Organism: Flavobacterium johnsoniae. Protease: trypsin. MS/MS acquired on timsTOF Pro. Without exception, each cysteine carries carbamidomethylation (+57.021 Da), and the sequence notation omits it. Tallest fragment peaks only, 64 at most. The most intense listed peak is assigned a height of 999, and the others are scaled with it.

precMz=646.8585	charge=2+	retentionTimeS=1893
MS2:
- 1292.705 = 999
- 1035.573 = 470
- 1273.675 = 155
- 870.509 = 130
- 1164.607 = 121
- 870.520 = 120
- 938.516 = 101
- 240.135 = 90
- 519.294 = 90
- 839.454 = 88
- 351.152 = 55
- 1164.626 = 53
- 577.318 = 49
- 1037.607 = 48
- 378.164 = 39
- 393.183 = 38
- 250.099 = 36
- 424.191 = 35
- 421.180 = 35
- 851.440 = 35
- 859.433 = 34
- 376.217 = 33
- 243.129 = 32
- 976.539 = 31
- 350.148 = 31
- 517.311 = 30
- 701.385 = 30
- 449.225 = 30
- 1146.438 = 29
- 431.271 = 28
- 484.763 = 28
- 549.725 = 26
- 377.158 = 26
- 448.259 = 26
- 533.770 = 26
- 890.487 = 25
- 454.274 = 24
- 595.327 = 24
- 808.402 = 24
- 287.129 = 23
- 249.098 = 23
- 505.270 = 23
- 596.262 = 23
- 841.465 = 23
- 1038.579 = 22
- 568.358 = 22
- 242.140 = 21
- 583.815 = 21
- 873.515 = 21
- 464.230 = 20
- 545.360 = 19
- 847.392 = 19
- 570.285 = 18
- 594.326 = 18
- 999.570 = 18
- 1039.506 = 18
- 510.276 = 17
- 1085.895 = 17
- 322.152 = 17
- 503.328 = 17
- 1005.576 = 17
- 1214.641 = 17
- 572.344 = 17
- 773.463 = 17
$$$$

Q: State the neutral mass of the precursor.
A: A neutral mass of 1291.702 Da follows from (m/z − 1.00728) × 2.

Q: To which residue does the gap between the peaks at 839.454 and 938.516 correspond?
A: The match is valine (V): gap 99.062, residue mass 99.068.

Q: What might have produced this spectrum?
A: KEPVYVLETSK
Conf.: firm, 99%

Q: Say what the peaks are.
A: 464.230 y4 | 577.318 y5 | 839.454 y7 | 938.516 y8 | 1035.573 y9 | 1164.607 y10 | 454.274 b4 | 240.135 b2-H2O | 1292.705 p | 572.344 PVYVL internal | 701.385 PVYVLE internal

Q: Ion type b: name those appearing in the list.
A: b4.

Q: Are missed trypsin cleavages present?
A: The enzyme failed to cut after K1, giving a count of 1.

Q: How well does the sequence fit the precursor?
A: The error is +0.1 ppm, given a calculated m/z of 646.8585.

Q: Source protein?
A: Uncharacterized protein (SAMN05444388_108177, A0A1M5RL74), residues 149 to 159.